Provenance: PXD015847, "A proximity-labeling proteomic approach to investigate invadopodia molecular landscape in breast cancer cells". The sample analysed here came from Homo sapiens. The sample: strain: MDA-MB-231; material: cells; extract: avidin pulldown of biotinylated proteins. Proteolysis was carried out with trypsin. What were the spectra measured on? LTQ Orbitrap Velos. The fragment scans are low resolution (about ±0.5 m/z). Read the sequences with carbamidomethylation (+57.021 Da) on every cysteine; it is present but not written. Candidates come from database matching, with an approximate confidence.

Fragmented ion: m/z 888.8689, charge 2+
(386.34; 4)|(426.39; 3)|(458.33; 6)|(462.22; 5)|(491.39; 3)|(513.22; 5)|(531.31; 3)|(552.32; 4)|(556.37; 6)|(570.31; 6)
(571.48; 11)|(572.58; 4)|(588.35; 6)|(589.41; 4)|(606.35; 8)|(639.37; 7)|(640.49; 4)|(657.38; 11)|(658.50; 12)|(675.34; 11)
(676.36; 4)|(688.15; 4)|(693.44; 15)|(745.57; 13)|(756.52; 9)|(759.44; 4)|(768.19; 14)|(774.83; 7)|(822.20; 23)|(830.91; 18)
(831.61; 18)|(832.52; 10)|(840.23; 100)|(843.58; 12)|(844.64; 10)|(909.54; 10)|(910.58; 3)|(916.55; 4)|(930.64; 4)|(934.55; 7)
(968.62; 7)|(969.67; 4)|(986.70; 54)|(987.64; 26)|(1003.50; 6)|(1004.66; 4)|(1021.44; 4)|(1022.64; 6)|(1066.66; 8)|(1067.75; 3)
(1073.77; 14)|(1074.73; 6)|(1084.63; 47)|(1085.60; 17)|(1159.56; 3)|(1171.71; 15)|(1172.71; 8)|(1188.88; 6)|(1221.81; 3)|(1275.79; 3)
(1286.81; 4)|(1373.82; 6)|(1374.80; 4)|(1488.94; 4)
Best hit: GSSGDSDSPGSSSLS[+79.9663]LTR (0.55) / GSSGDSDSPGSSSLSLT[+79.9663]R (0.30) / GSSGDSDSPGSSS[+79.9663]LSLTR (0.10)
Source protein: SH3 and PX domain-containing protein 2A (SH3PXD2A, Q5TCZ1)
Protein positions: 637-654
Species: Homo sapiens
Labelled peaks (best match): 386.34 [b_5-H2O]; 458.33 [y_4-H3PO4]; 491.39 [b_6]; 556.37 [y_4]; 571.48 [y_5-H3PO4]; 572.58 [y_5-H3PO4+i]; 588.35 [b_7-H2O]; 606.35 [b_7]; 658.50 [y_6-H3PO4]; 675.34 [b_8-H2O]; 693.44 [b_8]; 745.57 [y_7-H3PO4]; 756.52 [y_6]; 768.19 [y_16-H3PO4^2]; 840.23 [precursor-H3PO4^2]; 843.58 [y_7]; 916.55 [b_11-H2O]; 930.64 [y_8]; 934.55 [b_11]; 986.70 [y_10-H3PO4]; 987.64 [y_9]; 1003.50 [b_12-H2O]; 1004.66 [b_12-H2O+i]; 1021.44 [b_12]; 1066.66 [y_10-H2O]; 1067.75 [y_10-H2O+i]; 1073.77 [y_11-H3PO4]; 1074.73 [y_11-H3PO4+i]; 1084.63 [y_10]; 1085.60 [y_10+i]; 1171.71 [y_11]; 1172.71 [y_11+i]; 1188.88 [y_12-H3PO4]; 1275.79 [y_13-H3PO4]; 1286.81 [y_12]; 1373.82 [y_13]; 1374.80 [y_13+i]